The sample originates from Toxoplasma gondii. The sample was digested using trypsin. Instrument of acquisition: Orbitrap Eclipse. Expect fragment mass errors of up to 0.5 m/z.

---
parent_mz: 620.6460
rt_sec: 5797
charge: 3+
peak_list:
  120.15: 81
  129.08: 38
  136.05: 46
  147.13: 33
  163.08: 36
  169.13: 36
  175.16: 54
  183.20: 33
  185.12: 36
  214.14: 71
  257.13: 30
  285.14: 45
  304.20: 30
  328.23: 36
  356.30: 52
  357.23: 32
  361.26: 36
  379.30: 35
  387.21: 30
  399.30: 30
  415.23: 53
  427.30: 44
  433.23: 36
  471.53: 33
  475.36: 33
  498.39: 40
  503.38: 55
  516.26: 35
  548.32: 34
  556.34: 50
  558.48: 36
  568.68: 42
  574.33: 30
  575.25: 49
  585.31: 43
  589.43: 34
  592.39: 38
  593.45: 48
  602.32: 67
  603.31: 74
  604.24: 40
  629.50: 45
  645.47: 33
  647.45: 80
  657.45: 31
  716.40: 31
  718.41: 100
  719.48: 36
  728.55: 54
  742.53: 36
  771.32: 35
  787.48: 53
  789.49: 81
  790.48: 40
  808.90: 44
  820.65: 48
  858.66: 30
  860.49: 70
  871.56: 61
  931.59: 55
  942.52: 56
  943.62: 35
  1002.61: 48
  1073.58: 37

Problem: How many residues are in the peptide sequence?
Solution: 21 residues.

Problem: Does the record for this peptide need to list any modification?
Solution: Negative.

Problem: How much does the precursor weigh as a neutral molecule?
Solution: The calculation (m/z − 1.00728) × 3 returns 1858.916 Da.

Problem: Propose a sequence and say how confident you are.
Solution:
  GGVAAFAAAAAAAAAAVDEER, confident

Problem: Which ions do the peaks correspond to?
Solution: 175.16 -> y1 +R | 304.20 -> y2 +E | 433.23 -> y3 +E | 548.32 -> y4 +D | 647.45 -> y5 +V | 718.41 -> y6 +A | 789.49 -> y7 +A | 860.49 -> y8 +A | 931.59 -> y9 +A | 1002.61 -> y10 +A | 1073.58 -> y11 +A | 214.14 -> b3 +GGV | 356.30 -> b5 +AA | 503.38 -> b6 +F | 574.33 -> b7 +A | 645.47 -> b8 +A | 716.40 -> b9 +A | 787.48 -> b10 +A | 257.13 -> a4 | 120.15 -> immonium F | 719.48 -> y6+i | 790.48 -> y7+i

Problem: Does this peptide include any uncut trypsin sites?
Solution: Zero missed sites.